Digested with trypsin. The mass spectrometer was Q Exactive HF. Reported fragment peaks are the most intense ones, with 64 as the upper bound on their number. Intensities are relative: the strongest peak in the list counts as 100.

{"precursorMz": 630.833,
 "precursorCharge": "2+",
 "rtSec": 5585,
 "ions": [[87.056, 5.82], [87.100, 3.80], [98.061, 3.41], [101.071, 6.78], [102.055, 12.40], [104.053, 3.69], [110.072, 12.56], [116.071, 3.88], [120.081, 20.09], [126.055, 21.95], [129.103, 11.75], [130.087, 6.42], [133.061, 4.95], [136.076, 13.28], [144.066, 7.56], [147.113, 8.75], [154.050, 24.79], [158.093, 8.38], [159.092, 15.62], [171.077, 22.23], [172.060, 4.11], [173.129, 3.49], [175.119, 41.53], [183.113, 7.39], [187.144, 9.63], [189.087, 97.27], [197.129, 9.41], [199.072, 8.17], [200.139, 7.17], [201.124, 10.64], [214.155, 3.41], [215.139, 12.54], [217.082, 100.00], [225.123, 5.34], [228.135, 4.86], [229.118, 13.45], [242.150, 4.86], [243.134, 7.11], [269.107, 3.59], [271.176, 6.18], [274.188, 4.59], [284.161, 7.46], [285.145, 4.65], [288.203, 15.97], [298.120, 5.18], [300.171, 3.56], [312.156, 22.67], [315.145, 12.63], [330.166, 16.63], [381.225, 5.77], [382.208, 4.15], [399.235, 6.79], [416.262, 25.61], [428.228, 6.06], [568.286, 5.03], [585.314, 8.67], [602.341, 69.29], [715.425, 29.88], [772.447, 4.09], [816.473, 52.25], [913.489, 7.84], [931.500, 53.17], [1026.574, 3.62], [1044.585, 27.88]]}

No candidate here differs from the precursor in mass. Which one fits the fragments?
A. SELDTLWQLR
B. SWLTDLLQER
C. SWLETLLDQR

Select A (SELDTLWQLR). Match counts for b and y ions: 10 for A, 1 for B and 1 for C.

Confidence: 99%
Annotated peaks: [(217.082, "b2"), (189.087, "a2"), (602.341, "y4"), (931.500, "y7"), (816.473, "y6"), (175.119, "y1"), (715.425, "y5"), (1044.585, "y8"), (416.262, "y3"), (312.156, "b3-H2O"), (330.166, "b3"), (288.203, "y2"), (159.092, "imm. W"), (229.118, "int LD"), (315.145, "int WQ"), (215.139, "int TL"), (102.055, "imm. E"), (201.124, "int LD-CO"), (187.144, "int TL-CO"), (197.129, "int TL-H2O"), (585.314, "y4-NH3"), (158.093, "y1-NH3"), (199.072, "b2-H2O"), (913.489, "y7-H2O"), (243.134, "int EL"), (399.235, "y3-NH3"), (101.071, "imm. Q"), (271.176, "y2-NH3"), (428.228, "int LWQ"), (225.123, "int EL-H2O"), (242.150, "int QL"), (1026.574, "y8-H2O"), (300.171, "int LW"), (214.155, "int QL-CO")]